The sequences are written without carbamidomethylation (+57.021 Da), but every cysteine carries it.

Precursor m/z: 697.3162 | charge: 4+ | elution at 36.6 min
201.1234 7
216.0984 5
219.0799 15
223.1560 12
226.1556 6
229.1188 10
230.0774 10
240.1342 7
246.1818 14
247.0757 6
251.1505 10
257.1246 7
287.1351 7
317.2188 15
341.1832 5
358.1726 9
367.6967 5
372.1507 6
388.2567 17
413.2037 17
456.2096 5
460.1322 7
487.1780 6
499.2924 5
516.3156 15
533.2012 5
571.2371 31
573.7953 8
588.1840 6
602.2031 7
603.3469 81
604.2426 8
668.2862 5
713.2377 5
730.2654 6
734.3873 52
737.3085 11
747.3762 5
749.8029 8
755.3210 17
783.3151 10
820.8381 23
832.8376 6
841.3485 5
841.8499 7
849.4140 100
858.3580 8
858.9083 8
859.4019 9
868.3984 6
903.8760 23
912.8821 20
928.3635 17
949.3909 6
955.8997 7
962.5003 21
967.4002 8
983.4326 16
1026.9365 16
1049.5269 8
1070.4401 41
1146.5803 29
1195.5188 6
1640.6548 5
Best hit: AANDDDQKPDPKDDDPSLDMSQAAVK
Reliability: 0.99
Mods: none
Molecular formula: C113H180N32O48S
Calculated monoisotopic mass: 2785.2348 Da
Bonds covered: 17 of 25
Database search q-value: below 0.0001
Neutral mass: 2785.236 Da
Residues whose order the peaks leave open: A1-N3, P9-D10, P11-D15, V25-K26
Identified fragments: 246.18 (y2) | 317.22 (y3) | 388.26 (y4) | 516.32 (y5) | 603.35 (y6) | 734.39 (y7) | 367.70 (y7++) | 849.41 (y8) | 962.50 (y9) | 1049.53 (y10) | 1146.58 (y11) | 573.80 (y11++) | 858.91 (y16++) | 257.12 (b3) | 372.15 (b4) | 487.18 (b5) | 602.20 (b6) | 730.27 (b7) | 858.36 (b8) | 1070.44 (b10) | 1640.65 (b15) | 820.84 (b15++) | 912.88 (b17++) | 1026.94 (b19++) | 499.29 (y5-NH3) | 713.24 (b7-NH3) | 903.88 (b17-H2O++) | 201.12 (int(SL)) | 216.10 (int(SQ)) | 219.08 (int(MS)) | 226.16 (int(KP)) | 229.12 (int(LD)) | 230.08 (int(ND)) | 247.08 (int(DM)) | 287.14 (int(SQA)) | 341.18 (int(KPD)) | 358.17 (int(SQAA)) | 413.20 (int(DPSL)) | 456.21 (int(DPKD)) | 460.13 (int(NDDD)) | 571.24 (int(PKDDD)) | 668.29 (int(PDPKDD))

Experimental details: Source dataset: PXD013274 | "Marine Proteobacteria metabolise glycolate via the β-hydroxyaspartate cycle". The sample derives from Paracoccus denitrificans PD1222. Sample details: strain: PD1222; material: cells; time: mid-exponential phase; extract: SDS lysate, tryptic peptides (SP3). Digestion: trypsin. Note that the instrument was Q Exactive.